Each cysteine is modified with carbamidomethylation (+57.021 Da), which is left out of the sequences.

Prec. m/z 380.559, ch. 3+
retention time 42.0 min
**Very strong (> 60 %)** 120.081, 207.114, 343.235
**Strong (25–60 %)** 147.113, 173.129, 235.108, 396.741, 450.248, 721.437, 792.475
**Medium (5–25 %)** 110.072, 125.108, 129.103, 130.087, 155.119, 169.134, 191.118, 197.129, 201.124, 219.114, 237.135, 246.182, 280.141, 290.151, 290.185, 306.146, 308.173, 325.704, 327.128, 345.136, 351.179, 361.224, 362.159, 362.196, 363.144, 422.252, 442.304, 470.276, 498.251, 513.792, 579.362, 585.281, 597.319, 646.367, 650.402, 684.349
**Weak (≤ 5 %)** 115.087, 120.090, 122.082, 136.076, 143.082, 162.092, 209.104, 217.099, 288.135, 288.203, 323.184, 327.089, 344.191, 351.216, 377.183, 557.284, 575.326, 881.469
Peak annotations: y1 at 147.113, y2 at 246.182, y3 at 343.235, y4 at 442.304, y5 at 579.362, y5++ at 290.185, y6 at 650.402, y6++ at 325.704, y7 at 721.437, y7++ at 361.224, y8 at 792.475, y8++ at 396.741, y9++ at 470.276, y10++ at 513.792, b2 at 201.124, y1-H2O at 129.103, y1-NH3 at 130.087, a2 at 173.129, internal AA-CO at 115.087, internal AA at 143.082, internal VP-CO at 169.134, internal FA-CO at 191.118, internal VP at 197.129, internal SF-CO at 207.114, internal AH at 209.104, internal SF-H2O at 217.099, internal FA at 219.114, internal SF at 235.108, internal HV at 237.135, internal AAH at 280.141, internal SFA-H2O at 288.135, internal FAA at 290.151, internal SFA at 306.146, internal AHV at 308.173, internal AAAH at 351.179, internal SFAA at 377.183, imm(H) at 110.072, imm(F) at 120.081
Peptide candidates:
- LSFAAAHVPVK 99%
Chemical formula: C54H86N14O13
Monoisotopic mass: 1138.6499 Da
Share of listed intensity explained: 81%
Neutral mass: 1138.655 Da
Order not fixed by the main ion series: none

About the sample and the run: Sampled organism(s): Homo sapiens. Fragmentation: HCD.